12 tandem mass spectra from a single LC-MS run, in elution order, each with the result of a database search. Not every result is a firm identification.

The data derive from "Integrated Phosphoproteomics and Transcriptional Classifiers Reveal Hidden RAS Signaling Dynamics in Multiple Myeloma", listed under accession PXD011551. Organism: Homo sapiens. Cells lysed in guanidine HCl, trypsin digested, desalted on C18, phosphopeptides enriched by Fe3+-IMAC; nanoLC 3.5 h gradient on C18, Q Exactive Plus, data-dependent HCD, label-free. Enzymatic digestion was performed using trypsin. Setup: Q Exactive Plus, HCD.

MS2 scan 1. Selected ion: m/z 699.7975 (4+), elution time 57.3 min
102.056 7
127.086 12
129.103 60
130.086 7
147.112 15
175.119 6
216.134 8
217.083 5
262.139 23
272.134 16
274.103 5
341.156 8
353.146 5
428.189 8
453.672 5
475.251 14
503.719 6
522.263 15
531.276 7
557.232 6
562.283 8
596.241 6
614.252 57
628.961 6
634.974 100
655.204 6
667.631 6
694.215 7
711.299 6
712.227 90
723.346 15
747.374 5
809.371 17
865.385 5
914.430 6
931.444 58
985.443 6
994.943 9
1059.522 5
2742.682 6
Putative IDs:
1. RDS[Phospho]SEGPPGSEGDGGGQSKPSNASGGVDK: 80%
2. RDSS[Phospho]EGPPGSEGDGGGQSKPSNASGGVDK: 20%
Species: Homo sapiens
Labelled peaks (best match): 102.056 immonium E, 129.103 y1-H2O, 130.086 y1-NH3, 147.112 y1, 216.134 internal SK, 217.083 internal SE, 262.139 y2, 272.134 b2, 274.103 internal SEG, 341.156 b3-H3PO4, 428.189 b4-H3PO4, 453.672 b8^2+, 475.251 y5, 557.232 b5-H3PO4, 562.283 y6, 614.252 b6-H3PO4, 655.204 b5, 694.215 b6-H2O, 711.299 b7-H3PO4, 712.227 b6, 723.346 y16^2+, 809.371 y18^2+, 865.385 b9-H3PO4, 914.430 y10-NH3, 931.444 y10, 985.443 y22-H2O^2+, 1059.522 y11

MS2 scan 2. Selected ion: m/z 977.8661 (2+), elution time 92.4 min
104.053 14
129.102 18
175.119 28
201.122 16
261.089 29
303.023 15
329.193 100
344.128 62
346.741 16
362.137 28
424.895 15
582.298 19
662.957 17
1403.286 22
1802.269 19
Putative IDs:
1. METVS[Phospho]NASSSSNPSS[Phospho]PGR: 20%
2. METVSNAS[Phospho]SSSNPSS[Phospho]PGR: 20%
3. METVSNASS[Phospho]SSNPSS[Phospho]PGR: 15%
4. METVSNASSS[Phospho]SNPSS[Phospho]PGR: 15%
5. anything else: 30%
Labelled peaks (best match): 104.053 immonium M, 175.119 y1, 201.122 internal TV, 261.089 b2, 329.193 y3, 344.128 b3-H2O, 362.137 b3, 582.298 y6-H3PO4

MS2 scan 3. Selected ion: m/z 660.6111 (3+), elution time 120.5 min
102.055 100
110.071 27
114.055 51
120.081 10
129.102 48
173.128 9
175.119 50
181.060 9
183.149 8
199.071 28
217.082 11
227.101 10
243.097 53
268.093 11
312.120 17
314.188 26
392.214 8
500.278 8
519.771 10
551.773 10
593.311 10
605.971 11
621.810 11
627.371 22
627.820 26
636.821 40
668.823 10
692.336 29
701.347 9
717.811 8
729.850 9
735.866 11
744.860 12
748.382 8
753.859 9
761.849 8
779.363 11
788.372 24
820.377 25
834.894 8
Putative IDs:
1. [Acetyl]-AESSESFTM[Oxidation]ASS[Phospho]PAQRR: 70%
2. [Acetyl]-AESSESFTM[Oxidation]AS[Phospho]SPAQRR: 15%
Species: Homo sapiens
Labelled peaks (best match): 102.055 immonium E, 114.055 b1, 120.081 immonium F, 175.119 y1, 243.097 b2, 312.120 b3-H2O, 314.188 y5^2+, 392.214 y7-H3PO4^2+, 551.773 y10-H3PO4^2+, 627.371 y5, 668.823 y12-H3PO4^2+, 717.811 y12^2+, 820.377 y15-H3PO4^2+

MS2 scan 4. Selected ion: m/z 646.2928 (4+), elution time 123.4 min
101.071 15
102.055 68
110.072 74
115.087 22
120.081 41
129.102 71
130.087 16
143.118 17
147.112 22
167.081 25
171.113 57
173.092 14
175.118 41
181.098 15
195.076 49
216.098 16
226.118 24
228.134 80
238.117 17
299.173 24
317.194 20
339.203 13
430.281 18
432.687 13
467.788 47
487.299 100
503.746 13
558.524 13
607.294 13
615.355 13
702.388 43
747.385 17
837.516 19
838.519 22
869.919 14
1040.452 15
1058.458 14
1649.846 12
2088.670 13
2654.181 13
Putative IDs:
1. GAVAAEGAS[Phospho]DTEREEPTESQGLAAR: 50%
2. GAVAAEGASDTEREEPT[Phospho]ESQGLAAR: 20%
3. GAVAAEGASDT[Phospho]EREEPTESQGLAAR: 15%
Species: Homo sapiens
Labelled peaks (best match): 101.071 a2, 102.055 immonium E, 175.118 y1, 228.134 b3, 299.173 b4, 317.194 y3, 430.281 y4, 487.299 y5, 615.355 y6, 702.388 y7

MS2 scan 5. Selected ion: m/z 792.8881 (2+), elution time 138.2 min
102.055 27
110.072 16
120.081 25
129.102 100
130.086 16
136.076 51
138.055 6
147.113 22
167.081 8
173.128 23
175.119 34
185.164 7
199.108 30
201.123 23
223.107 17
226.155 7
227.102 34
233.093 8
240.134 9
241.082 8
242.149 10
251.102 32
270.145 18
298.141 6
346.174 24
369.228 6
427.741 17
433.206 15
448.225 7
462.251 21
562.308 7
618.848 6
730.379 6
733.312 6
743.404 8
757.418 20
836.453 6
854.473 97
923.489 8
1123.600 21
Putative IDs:
1. YSISLS[Phospho]PPEQQKK: 99%
Modifications: phosphorylation on S6 | Precursor error: +1.3 ppm | Explained intensity: 74% | Species: Homo sapiens | Residues the ladder does not order: Y1-S2, I3-S6, P8-K12
Labelled peaks: 102.055 immonium E, 129.102 y1-H2O, 130.086 y1-NH3, 136.076 immonium Y, 147.113 y1, 173.128 internal SI-CO, 199.108 internal PE-CO, 201.123 internal SI, 223.107 a2, 227.102 internal PE, 233.093 b2-H2O, 251.102 b2, 346.174 b3-H2O, 427.741 y7^2+, 433.206 b4-H2O, 462.251 y8-H3PO4^2+, 562.308 y10-H3PO4^2+, 618.848 y11-H3PO4^2+, 730.379 b7-H3PO4, 757.418 y6, 854.473 y7, 923.489 y8-H3PO4

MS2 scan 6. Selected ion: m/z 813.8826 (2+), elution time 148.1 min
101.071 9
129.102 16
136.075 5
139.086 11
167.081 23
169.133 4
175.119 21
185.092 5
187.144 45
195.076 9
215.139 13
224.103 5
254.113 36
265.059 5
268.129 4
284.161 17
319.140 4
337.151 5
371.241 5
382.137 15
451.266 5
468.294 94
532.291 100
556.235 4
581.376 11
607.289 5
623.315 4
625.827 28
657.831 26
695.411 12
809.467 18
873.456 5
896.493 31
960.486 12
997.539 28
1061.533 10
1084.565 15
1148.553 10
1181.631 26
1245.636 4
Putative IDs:
1. TIS[Phospho]PSTSNNIPLM[Oxidation]R: 99%
Modifications: phosphorylation on S3 and oxidation on M13 | Precursor error: +1.4 ppm | Explained intensity: 74% | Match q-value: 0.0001 | Residues the ladder does not order: T1-I2, N8-I10, P11-M13
Labelled peaks: 167.081 internal PS-H2O, 175.119 y1, 185.092 internal PS, 187.144 a2, 215.139 b2, 265.059 internal S[Phospho]P, 284.161 b3-H3PO4, 371.241 y3-CH4SO, 382.137 b3, 468.294 y4-CH4SO, 532.291 y4, 581.376 y5-CH4SO, 623.315 y11^2+, 657.831 y12-H3PO4^2+, 873.456 y7, 896.493 y8-CH4SO, 960.486 y8, 997.539 y9-CH4SO, 1061.533 y9, 1084.565 y10-CH4SO, 1148.553 y10, 1181.631 y11-CH4SO, 1245.636 y11

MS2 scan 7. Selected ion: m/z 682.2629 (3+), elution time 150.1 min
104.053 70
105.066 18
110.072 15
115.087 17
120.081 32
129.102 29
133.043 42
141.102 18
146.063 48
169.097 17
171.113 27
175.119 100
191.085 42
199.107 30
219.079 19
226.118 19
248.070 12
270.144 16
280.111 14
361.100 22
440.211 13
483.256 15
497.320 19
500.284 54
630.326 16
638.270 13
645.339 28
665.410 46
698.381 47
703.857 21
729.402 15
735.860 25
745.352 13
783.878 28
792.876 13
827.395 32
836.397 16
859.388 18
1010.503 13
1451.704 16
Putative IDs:
1. MSC[Carbamidomethyl]FSRPS[Phospho]M[Oxidation]S[Phospho]PTPLDR: 40%
2. MSC[Carbamidomethyl]FS[Phospho]RPSM[Oxidation]S[Phospho]PTPLDR: 30%
3. MS[Phospho]C[Carbamidomethyl]FSRPSM[Oxidation]S[Phospho]PTPLDR: 5%
4. MSC[Carbamidomethyl]FS[Phospho]RPS[Phospho]M[Oxidation]SPTPLDR: 5%
5. anything else: 20%
Species: Homo sapiens
Labelled peaks (best match): 104.053 immonium M, 120.081 immonium F, 133.043 immonium C(cam), 175.119 y1, 191.085 a2, 219.079 b2, 361.100 b3-H2O, 483.256 y4-NH3, 500.284 y4, 698.381 y6

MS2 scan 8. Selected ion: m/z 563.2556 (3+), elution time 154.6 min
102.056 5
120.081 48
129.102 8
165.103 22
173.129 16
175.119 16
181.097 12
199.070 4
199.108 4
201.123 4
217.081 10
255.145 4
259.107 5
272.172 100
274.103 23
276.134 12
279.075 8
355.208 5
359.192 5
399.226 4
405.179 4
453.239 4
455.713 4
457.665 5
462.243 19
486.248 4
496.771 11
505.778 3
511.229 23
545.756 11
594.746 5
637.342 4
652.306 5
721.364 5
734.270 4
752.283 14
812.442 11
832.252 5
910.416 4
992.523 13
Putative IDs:
1. ISEGLPT[Phospho]PTKMT[Phospho]PR: 98%
Modifications: phosphorylation on T7 and phosphorylation on T12 | Precursor error: -0.2 ppm | Explained intensity: 45% | Species: Homo sapiens | Residues the ladder does not order: I1-S2, E3-L5, P6-T7, P8-T12
Labelled peaks: 102.056 immonium E, 173.129 a2, 175.119 y1, 201.123 b2, 255.145 y2-NH3, 272.172 y2, 274.103 internal SEG, 355.208 y3-H3PO4, 455.713 y7^2+, 486.248 y4-H3PO4, 545.756 y9-H3PO4^2+, 594.746 y9^2+, 812.442 y7-H3PO4, 910.416 y7

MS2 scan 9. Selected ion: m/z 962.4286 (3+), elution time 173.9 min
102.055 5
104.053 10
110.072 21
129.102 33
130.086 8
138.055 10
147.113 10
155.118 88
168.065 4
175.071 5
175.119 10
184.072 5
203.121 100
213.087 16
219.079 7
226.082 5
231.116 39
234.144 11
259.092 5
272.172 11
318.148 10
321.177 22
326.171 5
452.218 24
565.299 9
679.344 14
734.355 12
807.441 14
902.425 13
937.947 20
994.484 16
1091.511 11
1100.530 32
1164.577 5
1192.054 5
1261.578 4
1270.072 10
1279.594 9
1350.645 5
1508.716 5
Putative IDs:
1. VMSSS[Phospho]NPDLAGTHSAADEEVKNIMSSK: 70%
2. VMSS[Phospho]SNPDLAGTHSAADEEVKNIMSSK: 25%
Species: Homo sapiens
Labelled peaks (best match): 102.055 immonium E, 104.053 immonium M, 110.072 immonium H, 129.102 y1-H2O, 130.086 y1-NH3, 147.113 y1, 175.071 internal SS, 203.121 a2, 213.087 internal PD, 219.079 internal MS, 231.116 b2, 234.144 y2, 259.092 internal EE, 318.148 b3, 321.177 y3, 326.171 internal PDL, 452.218 y4, 565.299 y5, 679.344 y6, 807.441 y7, 902.425 y17^2+, 937.947 y18^2+, 994.484 y19^2+, 1091.511 y21-H2O^2+, 1100.530 y21^2+, 1164.577 y10, 1192.054 y23-H3PO4^2+, 1279.594 y11, 1350.645 y12, 1508.716 y14

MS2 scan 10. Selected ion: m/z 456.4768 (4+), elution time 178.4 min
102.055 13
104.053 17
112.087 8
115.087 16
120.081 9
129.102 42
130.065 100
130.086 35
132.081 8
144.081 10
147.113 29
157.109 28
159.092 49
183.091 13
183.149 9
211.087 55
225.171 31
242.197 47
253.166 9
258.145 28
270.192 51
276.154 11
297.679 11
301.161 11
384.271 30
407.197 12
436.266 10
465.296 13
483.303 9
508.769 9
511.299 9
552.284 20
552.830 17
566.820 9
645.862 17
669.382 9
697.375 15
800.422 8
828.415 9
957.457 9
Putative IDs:
1. RIPS[Phospho]WSGRPIWMEK: 95%
Modifications: phosphorylation on S4 | Precursor error: +1.7 ppm | Explained intensity: 49% | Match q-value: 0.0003 | Species: Homo sapiens | Residues the ladder does not order: R1-I2, P3-W5, G7-W11
Labelled peaks: 102.055 immonium E, 104.053 immonium M, 112.087 immonium R-NH3, 129.102 y1-H2O, 130.086 y1-NH3, 147.113 y1, 159.092 immonium W, 242.197 a2, 253.166 b2-NH3, 258.145 y2-H2O, 270.192 b2, 276.154 y2, 301.161 internal SGR, 407.197 y3, 436.266 b4-H3PO4, 508.769 y8^2+, 552.284 y9^2+, 566.820 b10-H3PO4^2+

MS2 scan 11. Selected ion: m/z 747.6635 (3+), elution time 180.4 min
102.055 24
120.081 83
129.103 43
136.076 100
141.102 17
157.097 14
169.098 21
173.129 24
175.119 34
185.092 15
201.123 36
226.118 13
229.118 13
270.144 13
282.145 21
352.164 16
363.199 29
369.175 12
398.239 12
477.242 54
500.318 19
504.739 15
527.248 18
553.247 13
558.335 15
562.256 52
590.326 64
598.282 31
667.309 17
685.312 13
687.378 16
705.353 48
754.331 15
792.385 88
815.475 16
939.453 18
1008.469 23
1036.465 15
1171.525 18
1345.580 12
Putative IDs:
1. LSPPSSSAASSYS[Phospho]FSDLNSTR: 95%
Modifications: phosphorylation on S13 | Precursor error: +2.3 ppm | Explained intensity: 63% | Species: Homo sapiens | Residues the ladder does not order: L1-S2, P3-S13, S19-T20
Labelled peaks: 120.081 immonium F, 136.076 immonium Y, 157.097 internal SP-CO, 173.129 a2, 175.119 y1, 185.092 internal SP, 201.123 b2, 229.118 internal DL, 282.145 internal SPP, 363.199 y3, 369.175 internal SPPS, 477.242 y4, 504.739 y9-H3PO4^2+, 527.248 internal PPSSSA, 590.326 y5, 705.353 y6, 792.385 y7, 939.453 y8, 1008.469 y9-H3PO4

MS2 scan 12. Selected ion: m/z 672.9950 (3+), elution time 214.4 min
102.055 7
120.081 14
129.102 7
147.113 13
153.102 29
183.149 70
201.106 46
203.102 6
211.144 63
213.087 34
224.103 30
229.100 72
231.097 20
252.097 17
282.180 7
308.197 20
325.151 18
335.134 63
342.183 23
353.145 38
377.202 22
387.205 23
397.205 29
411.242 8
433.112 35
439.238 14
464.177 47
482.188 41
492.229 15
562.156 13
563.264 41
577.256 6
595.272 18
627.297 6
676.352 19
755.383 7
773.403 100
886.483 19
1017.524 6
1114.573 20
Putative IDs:
1. [Gln->pyro-Glu]-QS[Phospho]ATEIPLPMLPLADTEK: 95%
Modifications: cyclisation to pyroglutamate on the N-terminus and phosphorylation on S2 | Precursor error: +5.2 ppm | Explained intensity: 80% | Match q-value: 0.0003 | Species: Homo sapiens | Residues the ladder does not order: Q1-L8, T16-E17
Labelled peaks: 102.055 immonium E, 129.102 y1-H2O, 147.113 y1, 183.149 internal IP-CO, 201.106 internal PM-CO, 203.102 internal TE-CO, 211.144 internal IP, 213.087 internal TE-H2O, 229.100 internal PM, 231.097 internal TE, 252.097 b3-H3PO4, 282.180 internal PLA, 308.197 internal PLP, 342.183 internal LPM, 353.145 b4-H3PO4, 377.202 y3, 387.205 y7^2+, 397.205 internal PLAD, 433.112 b4-H2O, 439.238 internal PLPM, 482.188 b5-H3PO4, 492.229 y4, 562.156 b5-H2O, 563.264 y5, 595.272 b6-H3PO4, 627.297 internal PLADTE, 676.352 y6, 755.383 y7-H2O, 773.403 y7, 886.483 y8, 1017.524 y9, 1114.573 y10